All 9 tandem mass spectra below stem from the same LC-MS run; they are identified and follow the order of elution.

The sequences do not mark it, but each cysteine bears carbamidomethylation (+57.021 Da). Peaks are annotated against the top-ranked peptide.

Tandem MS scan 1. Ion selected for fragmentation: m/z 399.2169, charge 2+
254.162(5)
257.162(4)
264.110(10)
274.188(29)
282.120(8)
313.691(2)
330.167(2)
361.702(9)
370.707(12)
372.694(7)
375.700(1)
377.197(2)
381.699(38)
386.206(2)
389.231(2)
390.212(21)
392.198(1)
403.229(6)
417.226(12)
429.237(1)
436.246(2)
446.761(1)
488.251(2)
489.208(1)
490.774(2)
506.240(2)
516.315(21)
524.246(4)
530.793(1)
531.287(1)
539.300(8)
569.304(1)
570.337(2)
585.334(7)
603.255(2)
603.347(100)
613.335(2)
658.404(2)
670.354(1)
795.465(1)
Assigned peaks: 274.188: y2 +VR | 403.229: y3 +E | 516.315: y4 +I | 603.347: y5 +S | 370.707: y6^2 +H | 282.120: b3 +GHS | 524.246: b5 +IE | 257.162: y2-17 | 386.206: y3-17 | 585.334: y5-18 | 361.702: y6-18^2 | 264.110: b3-18 | 377.197: b4-18 | 506.240: b5-18 | 390.212: parent-18^2 | 330.167: int(SIE) | 429.237: int(SIEV)
First choice: GHSIEVR
Match confidence: 99%
Calculated monoisotopic mass: 796.4192 Da; Precursor mass error: +0.1 ppm; Source protein: Propionyl-CoA carboxylase, alpha subunit (pccA, Q1DDA2); Observed mass: 796.419 Da

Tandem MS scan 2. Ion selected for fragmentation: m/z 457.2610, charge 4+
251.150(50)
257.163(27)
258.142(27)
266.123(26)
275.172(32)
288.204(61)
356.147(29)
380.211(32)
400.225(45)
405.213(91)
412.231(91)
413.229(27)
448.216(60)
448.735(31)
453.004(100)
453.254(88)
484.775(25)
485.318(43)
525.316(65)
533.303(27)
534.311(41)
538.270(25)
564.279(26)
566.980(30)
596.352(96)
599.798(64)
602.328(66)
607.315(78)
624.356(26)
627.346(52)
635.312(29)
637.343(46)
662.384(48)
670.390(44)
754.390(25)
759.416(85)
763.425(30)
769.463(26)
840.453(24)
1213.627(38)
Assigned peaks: 275.172: y2 +QK | 412.231: y3 +H | 525.316: y4 +L | 596.352: y5 +A | 759.416: y6 +Y | 380.211: y6^2 | 1213.627: y10 | 607.315: y10^2 | 405.213: y10^3 | 763.425: y13^2 +ALK | 484.775: b9^2 | 534.311: b10^2 +V | 840.453: b15^2 | 257.163: y2-18 | 258.142: y2-17 | 453.004: parent-17^4 | 251.150: int(LH) | 266.123: int(HQ) | 356.147: int(PEE) | 453.254: parent-17^4+i
First choice: KTAALKPEEVYALHQK
Match confidence: 99%
Calculated monoisotopic mass: 1825.0098 Da; Precursor mass error: +2.8 ppm; Source protein: Uncharacterized protein (MXAN_6184, Q1CZ58); Observed mass: 1825.015 Da

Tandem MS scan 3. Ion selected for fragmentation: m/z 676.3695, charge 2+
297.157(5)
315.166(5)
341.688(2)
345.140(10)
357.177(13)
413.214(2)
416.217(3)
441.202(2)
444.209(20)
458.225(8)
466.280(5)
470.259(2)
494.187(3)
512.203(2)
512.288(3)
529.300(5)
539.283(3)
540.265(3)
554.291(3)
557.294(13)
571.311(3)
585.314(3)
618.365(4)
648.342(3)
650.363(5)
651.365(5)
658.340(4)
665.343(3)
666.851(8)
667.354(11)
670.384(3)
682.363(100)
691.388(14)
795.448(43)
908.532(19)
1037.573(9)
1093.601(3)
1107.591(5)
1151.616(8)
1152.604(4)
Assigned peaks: 585.314: y5 | 682.363: y6 +P | 341.688: y6^2 | 795.448: y7 +I | 908.532: y8 +I | 1037.573: y9 +E | 1151.616: y10 +N | 315.166: b3 +VTN | 444.209: b4 +E | 557.294: b5 +I | 670.384: b6 +I | 665.343: y6-17 | 297.157: b3-18 | 539.283: b5-18 | 540.265: b5-17 | 416.217: a4 | 529.300: a5 | 345.140: int(TNE) | 357.177: int(NEI) | 458.225: int(TNEI) | 470.259: int(NEII)
First choice: VTNEIIPATTHR
Match confidence: 99%
Calculated monoisotopic mass: 1350.7256 Da; Precursor mass error: -0.8 ppm; Source protein: 2-oxoglutarate-dependent ethylene/succinate-forming enzyme (MXAN_1466, Q1DCA0); Observed mass: 1350.724 Da

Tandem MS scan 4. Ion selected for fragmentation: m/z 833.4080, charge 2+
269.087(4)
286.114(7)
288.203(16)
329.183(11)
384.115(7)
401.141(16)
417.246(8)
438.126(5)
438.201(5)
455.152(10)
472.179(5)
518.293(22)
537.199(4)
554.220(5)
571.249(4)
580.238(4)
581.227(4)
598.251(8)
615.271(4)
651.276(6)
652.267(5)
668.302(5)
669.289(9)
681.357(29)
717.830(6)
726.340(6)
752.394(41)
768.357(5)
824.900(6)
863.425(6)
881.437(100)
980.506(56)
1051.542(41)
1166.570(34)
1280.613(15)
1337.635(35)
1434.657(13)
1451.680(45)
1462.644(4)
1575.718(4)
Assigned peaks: 288.203: y2 +LR | 417.246: y3 +E | 518.293: y4 +T | 681.357: y5 +Y | 752.394: y6 +A | 881.437: y7 +E | 980.506: y8 +V | 1051.542: y9 +A | 1166.570: y10 +D | 1280.613: y11 +N | 1337.635: y12 +G | 1451.680: y13 +N | 726.340: y13^2 | 329.183: b3 +TIN | 615.271: b6 +GND | 863.425: y7-18 | 1434.657: y13-17 | 717.830: y13-17^2 | 598.251: b6-17 | 668.302: b7-18 | 669.289: b7-17 | 768.357: b8-17 | 824.900: parent-17^2 | 286.114: int(NGN) | 401.141: int(NGND)
First choice: TINGNDAVEAYTELR
Match confidence: 99%
Calculated monoisotopic mass: 1664.8006 Da; Precursor mass error: +0.5 ppm; Source protein: 2-oxoisovalerate dehydrogenase subunit alpha (MXAN_4564, Q1D3P1); Observed mass: 1664.801 Da

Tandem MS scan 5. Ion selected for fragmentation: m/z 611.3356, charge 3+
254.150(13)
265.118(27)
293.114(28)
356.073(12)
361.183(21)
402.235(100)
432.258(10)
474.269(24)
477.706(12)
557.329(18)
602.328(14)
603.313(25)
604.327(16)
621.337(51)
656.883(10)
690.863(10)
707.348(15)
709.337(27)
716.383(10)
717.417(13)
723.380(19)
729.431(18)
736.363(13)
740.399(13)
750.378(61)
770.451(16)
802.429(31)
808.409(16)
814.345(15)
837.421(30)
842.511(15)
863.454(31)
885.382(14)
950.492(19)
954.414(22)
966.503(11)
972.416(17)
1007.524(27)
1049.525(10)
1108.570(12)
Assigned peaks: 729.431: y6 | 842.511: y7 +L | 656.883: y12^2 | 770.451: y14^2 +VQ | 293.114: b2 +YE | 265.118: a2
First choice: YEVQGTQALLTIDRPK
Match confidence: 90%
Calculated monoisotopic mass: 1830.9840 Da; Precursor mass error: +0.5 ppm; Source protein: Enoyl-CoA hydratase/isomerase family protein (MXAN_2712, Q1D8U4); Observed mass: 1830.985 Da
Probable co-eluting peptide: MSHVSTGGGASLEFLEGR (3+, m/z 612.29): 361.183: y3 | 474.269: y4 | 621.337: y5 | 750.378: y6 | 950.492: y8 | 972.416: b11

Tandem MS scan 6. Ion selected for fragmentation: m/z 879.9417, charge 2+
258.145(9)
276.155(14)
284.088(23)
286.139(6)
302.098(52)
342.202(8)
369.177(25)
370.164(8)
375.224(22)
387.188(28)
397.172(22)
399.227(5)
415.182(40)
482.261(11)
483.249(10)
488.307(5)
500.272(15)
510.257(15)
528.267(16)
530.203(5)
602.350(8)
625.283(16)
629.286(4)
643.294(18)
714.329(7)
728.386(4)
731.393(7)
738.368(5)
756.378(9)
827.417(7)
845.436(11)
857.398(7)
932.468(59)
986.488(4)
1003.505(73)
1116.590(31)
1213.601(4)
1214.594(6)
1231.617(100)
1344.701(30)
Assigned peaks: 276.155: y2 +EK | 375.224: y3 +V | 488.307: y4 +I | 602.350: y5 +N | 731.393: y6 +E | 845.436: y7 +N | 932.468: y8 +S | 1003.505: y9 +A | 1116.590: y10 +L | 1231.617: y11 +D | 1344.701: y12 +I | 302.098: b3 +EGD | 415.182: b4 +L | 528.267: b5 +I | 643.294: b6 +D | 756.378: b7 +L | 827.417: b8 +A | 258.145: y2-18 | 986.488: y9-17 | 1213.601: y11-18 | 1214.594: y11-17 | 284.088: b3-18 | 397.172: b4-18 | 510.257: b5-18 | 625.283: b6-18 | 738.368: b7-18 | 387.188: a4 | 500.272: a5 | 728.386: a7 | 286.139: int(GDL) | 342.202: int(DLI) | 399.227: int(GDLI)
First choice: EGDLIDLASNENIVEK
Match confidence: 99%
Calculated monoisotopic mass: 1757.8683 Da; Precursor mass error: +0.3 ppm; Observed mass: 1757.869 Da

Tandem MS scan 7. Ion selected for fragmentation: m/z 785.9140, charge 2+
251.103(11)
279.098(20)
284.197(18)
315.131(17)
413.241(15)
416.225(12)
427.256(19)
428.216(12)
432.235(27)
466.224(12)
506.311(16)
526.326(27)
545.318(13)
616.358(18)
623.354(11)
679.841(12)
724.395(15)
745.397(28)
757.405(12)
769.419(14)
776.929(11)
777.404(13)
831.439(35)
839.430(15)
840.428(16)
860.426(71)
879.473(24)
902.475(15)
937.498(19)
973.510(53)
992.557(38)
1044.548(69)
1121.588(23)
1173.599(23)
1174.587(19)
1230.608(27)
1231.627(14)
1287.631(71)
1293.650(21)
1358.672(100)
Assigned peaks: 432.235: y3 +WAR | 545.318: y4 +L | 616.358: y5 +A | 745.397: y6 +E | 860.426: y7 +D | 973.510: y8 +L | 1044.548: y9 +A | 1173.599: y10 +E | 1230.608: y11 +G | 1287.631: y12 +G | 1358.672: y13 +A | 679.841: y13^2 | 284.197: b3 +VLA | 1121.588: b12-18 | 777.404: parent-17^2 | 315.131: int(AGGE)
First choice: VLAGGEALDEALWAR
Match confidence: 99%
Calculated monoisotopic mass: 1569.8151 Da; Precursor mass error: -1.1 ppm; Source protein: Non-ribosomal peptide synthetase (MXAN_3618, Q1D6B8); Observed mass: 1569.813 Da

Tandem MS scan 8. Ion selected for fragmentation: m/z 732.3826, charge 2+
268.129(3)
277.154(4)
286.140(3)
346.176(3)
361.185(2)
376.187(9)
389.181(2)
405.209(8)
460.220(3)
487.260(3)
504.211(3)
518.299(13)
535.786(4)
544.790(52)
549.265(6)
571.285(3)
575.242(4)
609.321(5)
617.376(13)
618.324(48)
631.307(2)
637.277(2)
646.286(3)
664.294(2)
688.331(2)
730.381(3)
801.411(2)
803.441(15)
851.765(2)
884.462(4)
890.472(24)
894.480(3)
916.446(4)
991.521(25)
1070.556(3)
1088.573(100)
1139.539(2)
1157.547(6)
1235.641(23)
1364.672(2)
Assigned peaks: 405.209: y3 +TER | 803.441: y6 +WVI | 890.472: y7 +S | 991.521: y8 +T | 1088.573: y9 +P | 544.790: y9^2 | 1235.641: y10 +F | 618.324: y10^2 | 1364.672: y11 +E | 376.187: b3 +VEF | 487.260: y8-18^2 | 1070.556: y9-18 | 535.786: y9-18^2 | 609.321: y10-18^2 | 268.129: int(PTS-18) | 286.140: int(PTS) | 346.176: int(FPT) | 571.285: int(PTSWV)
First choice: VEFPTSWVITER
Match confidence: 99%
Calculated monoisotopic mass: 1462.7456 Da; Precursor mass error: +3.4 ppm; Source protein: Lipoprotein (MXAN_3698, Q1D638); Observed mass: 1462.751 Da

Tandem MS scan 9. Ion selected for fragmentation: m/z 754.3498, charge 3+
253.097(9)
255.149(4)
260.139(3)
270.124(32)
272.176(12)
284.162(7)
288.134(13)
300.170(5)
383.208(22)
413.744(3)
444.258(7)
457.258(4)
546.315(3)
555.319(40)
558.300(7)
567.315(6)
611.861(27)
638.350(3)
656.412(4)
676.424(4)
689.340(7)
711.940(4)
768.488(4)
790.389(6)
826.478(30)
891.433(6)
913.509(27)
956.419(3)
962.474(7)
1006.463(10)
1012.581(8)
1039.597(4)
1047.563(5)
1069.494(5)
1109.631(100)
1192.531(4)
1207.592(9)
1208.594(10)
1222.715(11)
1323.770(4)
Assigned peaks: 444.258: y4 | 558.300: y5 +N | 689.340: y6 +M | 790.389: y7 +T | 891.433: y8 +T | 1006.463: y9 +D | 1192.531: y10 +W | 956.419: b9 | 1069.494: b10 +L
First choice: GLGEMNPEQLWDTTMNPATR
Match confidence: 90%
Calculated monoisotopic mass: 2260.0253 Da; Precursor mass error: +1.0 ppm; Source protein: DNA gyrase subunit B (gyrB, O33367); Observed mass: 2260.028 Da

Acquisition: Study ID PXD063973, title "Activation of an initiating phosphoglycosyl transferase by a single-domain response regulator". Organism(s): Myxococcus xanthus DK 1622. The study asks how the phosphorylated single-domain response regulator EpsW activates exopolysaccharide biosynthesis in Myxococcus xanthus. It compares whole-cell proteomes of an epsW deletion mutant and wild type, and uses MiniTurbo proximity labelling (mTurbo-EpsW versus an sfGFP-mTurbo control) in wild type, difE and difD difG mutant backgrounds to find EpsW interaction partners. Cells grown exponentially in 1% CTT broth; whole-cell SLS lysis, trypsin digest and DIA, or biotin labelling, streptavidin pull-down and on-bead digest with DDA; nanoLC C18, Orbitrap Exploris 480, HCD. Conditions of this sample: strain: DK1622 background; material: cells. Digestion enzyme: trypsin. The fragmentation method was HCD, and the measurements were made on Orbitrap Exploris 480.